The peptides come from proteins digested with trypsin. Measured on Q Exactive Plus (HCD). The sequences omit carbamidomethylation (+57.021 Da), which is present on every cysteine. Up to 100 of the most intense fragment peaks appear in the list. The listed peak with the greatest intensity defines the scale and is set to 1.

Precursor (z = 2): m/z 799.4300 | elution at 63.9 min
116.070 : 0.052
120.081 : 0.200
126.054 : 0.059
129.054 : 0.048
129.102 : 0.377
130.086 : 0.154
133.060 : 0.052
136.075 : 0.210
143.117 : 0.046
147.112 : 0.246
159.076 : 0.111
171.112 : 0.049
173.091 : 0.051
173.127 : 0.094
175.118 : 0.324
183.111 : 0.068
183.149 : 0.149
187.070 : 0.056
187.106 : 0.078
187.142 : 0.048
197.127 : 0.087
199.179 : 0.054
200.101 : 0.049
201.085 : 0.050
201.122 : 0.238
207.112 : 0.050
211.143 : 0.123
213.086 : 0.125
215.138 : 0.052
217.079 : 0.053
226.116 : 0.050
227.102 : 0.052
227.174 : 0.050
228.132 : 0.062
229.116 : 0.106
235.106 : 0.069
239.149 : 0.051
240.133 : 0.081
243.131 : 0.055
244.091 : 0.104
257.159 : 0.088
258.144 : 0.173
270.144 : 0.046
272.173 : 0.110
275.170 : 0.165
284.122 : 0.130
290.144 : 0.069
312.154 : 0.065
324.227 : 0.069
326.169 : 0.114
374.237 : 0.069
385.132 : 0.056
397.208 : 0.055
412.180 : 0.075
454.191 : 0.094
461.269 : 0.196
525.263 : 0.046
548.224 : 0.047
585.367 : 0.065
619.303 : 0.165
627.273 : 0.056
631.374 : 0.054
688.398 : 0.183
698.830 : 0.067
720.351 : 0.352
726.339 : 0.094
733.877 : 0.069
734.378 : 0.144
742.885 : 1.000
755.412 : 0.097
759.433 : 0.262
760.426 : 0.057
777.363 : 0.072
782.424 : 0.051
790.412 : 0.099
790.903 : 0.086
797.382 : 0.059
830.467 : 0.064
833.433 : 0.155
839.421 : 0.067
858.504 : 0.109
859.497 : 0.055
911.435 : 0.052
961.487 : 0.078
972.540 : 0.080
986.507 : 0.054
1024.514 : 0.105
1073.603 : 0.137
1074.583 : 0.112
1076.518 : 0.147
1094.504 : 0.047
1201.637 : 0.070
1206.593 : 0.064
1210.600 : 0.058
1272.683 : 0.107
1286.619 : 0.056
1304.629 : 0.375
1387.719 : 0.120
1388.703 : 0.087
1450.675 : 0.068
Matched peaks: 147.112: y1 +K | 275.170: y2 +Q | 374.237: y3 +V | 461.269: y4 +S | 631.374: y6 +GI | 688.398: y7 +G | 759.433: y8 +A | 858.504: y9 +V | 972.540: y10 +N | 1201.637: y12 +QT | 1272.683: y13 +A | 1387.719: y14 +N[Deamidated] | 742.885: y15(2+) +P | 211.143: b2 +IP | 326.169: b3 +N[Deamidated] | 397.208: b4 +A | 525.263: b5 +Q | 839.421: b8 +TNV | 129.102: y1-H2O | 130.086: y1-NH3 | 257.159: y2-H2O | 258.144: y2-NH3 | 733.877: y15-H2O(2+) | 734.378: y15-NH3(2+) | 183.149: a2 | 228.132: VAG internal | 284.122: PN[Deamidated]A internal | 412.180: PN[Deamidated]AQ internal | 627.273: PN[Deamidated]AQTN internal
Possible identities:
* IPN[Deamidated]AQTNVAGGISVQK | 99%
Calculated mass: 1596.8471 Da
Bonds covered: 14 of 15
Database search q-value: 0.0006
Precursor neutral mass: 1596.845 Da
Residues the ladder does not order: G11-I12